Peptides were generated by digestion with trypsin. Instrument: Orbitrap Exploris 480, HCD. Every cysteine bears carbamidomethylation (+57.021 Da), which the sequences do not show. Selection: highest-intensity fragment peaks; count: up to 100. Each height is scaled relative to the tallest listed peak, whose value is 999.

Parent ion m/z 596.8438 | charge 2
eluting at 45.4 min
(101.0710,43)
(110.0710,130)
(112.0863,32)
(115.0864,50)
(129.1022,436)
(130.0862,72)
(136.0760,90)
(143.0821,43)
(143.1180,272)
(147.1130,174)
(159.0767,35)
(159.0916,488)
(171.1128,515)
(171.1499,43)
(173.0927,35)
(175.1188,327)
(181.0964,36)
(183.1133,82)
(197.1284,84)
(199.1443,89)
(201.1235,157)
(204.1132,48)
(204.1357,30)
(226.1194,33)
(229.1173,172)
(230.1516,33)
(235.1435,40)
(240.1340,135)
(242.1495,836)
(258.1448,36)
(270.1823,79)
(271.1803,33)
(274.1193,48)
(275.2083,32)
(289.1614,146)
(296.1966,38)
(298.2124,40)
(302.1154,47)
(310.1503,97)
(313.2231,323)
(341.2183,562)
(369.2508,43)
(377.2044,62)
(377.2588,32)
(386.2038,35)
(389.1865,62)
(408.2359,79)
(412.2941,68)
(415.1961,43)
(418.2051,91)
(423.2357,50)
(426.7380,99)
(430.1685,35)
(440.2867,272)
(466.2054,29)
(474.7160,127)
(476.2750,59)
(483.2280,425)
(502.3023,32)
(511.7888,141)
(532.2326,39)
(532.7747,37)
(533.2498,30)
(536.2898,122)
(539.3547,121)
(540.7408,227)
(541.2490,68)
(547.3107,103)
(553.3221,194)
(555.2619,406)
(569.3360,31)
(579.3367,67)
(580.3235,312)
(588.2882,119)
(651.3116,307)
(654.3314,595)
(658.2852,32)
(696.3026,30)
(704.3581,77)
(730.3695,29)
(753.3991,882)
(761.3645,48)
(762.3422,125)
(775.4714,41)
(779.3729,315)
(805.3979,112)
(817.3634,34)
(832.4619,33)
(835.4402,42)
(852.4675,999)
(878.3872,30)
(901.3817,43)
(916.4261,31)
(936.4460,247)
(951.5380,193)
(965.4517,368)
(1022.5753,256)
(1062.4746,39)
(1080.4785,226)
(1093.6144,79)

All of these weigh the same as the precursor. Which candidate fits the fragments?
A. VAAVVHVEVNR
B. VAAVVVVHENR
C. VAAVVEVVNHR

Which one? B, VAAVVVVHENR. A count of matched b and y ions gives 16 for A, 20 for B and 16 for C.

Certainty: 99%
Assigned peaks: 852.4675 = y7+, 753.3991 = y6+, 242.1495 = b3+, 654.3314 = y5+, 341.2183 = b4+, 171.1128 = b2+, 555.2619 = y4+, 175.1188 = y1+, 313.2231 = a4+, 143.1180 = a2+, 440.2867 = b5+, 1022.5753 = y9+, 951.5380 = y8+, 289.1614 = y2+, 511.7888 = y9++, 110.0710 = immonium H, 539.3547 = b6+, 547.3107 = y10++, 426.7380 = y7++, 418.2051 = y3+, 199.1443 = int VV, 270.1823 = int AVV, 1093.6144 = y10+, 412.2941 = a5+, 377.2044 = y6++, 476.2750 = y8++, 115.0864 = int AA-CO, 143.0821 = int AA, 369.2508 = int AVVV, 171.1499 = int VV-CO, 835.4402 = y7-NH3+, 298.2124 = int VVV, 112.0863 = immonium R-NH3